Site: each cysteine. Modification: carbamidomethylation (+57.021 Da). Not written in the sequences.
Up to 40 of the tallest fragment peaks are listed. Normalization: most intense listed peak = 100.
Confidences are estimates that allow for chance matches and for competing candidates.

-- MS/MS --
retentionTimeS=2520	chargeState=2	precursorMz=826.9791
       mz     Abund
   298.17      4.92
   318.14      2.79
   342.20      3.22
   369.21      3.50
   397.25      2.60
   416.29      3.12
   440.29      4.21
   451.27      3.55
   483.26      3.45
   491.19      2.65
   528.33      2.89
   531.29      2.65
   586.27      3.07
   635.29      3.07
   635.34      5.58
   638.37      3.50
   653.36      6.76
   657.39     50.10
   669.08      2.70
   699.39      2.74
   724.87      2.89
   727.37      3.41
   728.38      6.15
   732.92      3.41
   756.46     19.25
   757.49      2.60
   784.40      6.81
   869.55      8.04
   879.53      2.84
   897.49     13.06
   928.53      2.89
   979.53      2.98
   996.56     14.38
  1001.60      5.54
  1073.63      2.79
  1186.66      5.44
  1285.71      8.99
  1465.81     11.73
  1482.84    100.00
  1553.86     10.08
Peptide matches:
1) VAPTVNAMIVPGSGLVK - 0.99
Mass error: +6.4 ppm | Bond coverage: 8 of 16 | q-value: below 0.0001 | Source protein: 3-isopropylmalate dehydratase large subunit (leuC, Q57AZ0) | Protein positions: 370-386 | Measured neutral mass: 1651.944 Da | Stretches of unproven order: P3-T4, V5-A7, P11-S13, G14-K17
Fragment ions: {"y(15)": 1482.84, "y(7)": 657.39, "y(8)": 756.46, "b(10)": 996.56, "b(9)": 897.49, "y(15)-NH3": 1465.81, "y(16)": 1553.86, "y(9)": 869.55, "b(8)": 784.40, "b(7)": 653.36, "b(7)-H2O": 635.34, "b(4)": 369.21, "y(15)-H2O(2+)": 732.92, "y(4)": 416.29, "b(10)-NH3": 979.53}

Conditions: Sample origin: Brucella abortus. Conditions of this sample: material: cell lysate; extract: Strep-tag affinity pull-down of MpcA (MagStrep XT beads). Digested with trypsin. The experiment used timsTOF Pro as its mass spectrometer.